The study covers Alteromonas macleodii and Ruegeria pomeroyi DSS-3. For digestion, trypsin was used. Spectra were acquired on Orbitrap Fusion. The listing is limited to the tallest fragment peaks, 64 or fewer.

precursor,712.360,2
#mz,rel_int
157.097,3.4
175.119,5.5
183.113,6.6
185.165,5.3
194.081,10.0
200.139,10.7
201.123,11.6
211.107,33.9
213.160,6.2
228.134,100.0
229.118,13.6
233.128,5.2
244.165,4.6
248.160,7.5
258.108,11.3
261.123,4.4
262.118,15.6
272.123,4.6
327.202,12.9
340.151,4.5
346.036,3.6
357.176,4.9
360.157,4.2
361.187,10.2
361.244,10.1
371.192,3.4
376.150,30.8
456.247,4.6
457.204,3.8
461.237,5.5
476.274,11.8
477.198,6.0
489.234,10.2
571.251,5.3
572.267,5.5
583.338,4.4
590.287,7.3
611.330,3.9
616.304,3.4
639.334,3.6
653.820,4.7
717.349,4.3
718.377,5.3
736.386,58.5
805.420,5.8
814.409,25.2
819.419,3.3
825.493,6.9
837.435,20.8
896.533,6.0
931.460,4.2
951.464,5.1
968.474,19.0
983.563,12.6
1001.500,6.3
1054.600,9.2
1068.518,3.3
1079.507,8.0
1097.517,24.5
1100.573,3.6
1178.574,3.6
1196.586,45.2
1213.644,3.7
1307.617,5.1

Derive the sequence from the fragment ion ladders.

Precursor m/z 712.360, charge 2+, neutral mass 1422.705 Da.

Beginning at water plus a proton (19.018), read the y ions from the C-terminus:
y2 248.160: +229.142 = a gap consistent with K + T
y3 361.244: +113.084 = L/I
y4 476.274: +115.030 = D
y5 639.334: +163.060 = Y
y6 736.386: +97.052 = P
y7 837.435: +101.049 = T
y8 968.474: +131.039 = M
y9 1097.517: +129.043 = E
y10 1196.586: +99.069 = V
The whole peptide (MH+) lies 227.13 above the last y ion, matching a gap consistent with A + R, or L/I + N, or Q + V

b series read N-terminus first; origin at a proton (1.007):
b2 228.134: +227.127 = a gap consistent with A + R, or L/I + N, or Q + V
b3 327.202: +99.068 = V
b4 456.247: +129.045 = E

So far the sequence reads <gap 227.127>VEMTPYDL<gap 229.142>, with masses in place of the unread parts. Any L could be I.

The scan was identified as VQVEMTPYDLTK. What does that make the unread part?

VQ weighs 227.127, for the gap of 227.127.
TK weighs 229.143, for the gap of 229.142.
The whole peptide comes to 1422.706 Da, against 1422.705 measured.

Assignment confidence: 0.99
Peak labels:
ion	m/z
y2	248.160
y3	361.244
y4	476.274
y5	639.334
y6	736.386
y7	837.435
y8	968.474
y9	1097.517
y10	1196.586
b2	228.134
b3	327.202
b4	456.247
y6-H2O	718.377
y7-H2O	819.419
y9-H2O	1079.507
y10-H2O	1178.574
y10-NH3 2+	590.287
y11-NH3	1307.617
y11-H2O 2+	653.820
b2-NH3	211.107
a2	200.139
int VE-CO	201.123
int VE	229.118
int PY-CO	233.128
int PY	261.123
int QVE	357.176
int VEM	360.157
int PYD	376.150
int TPYD	477.198
int PYDL	489.234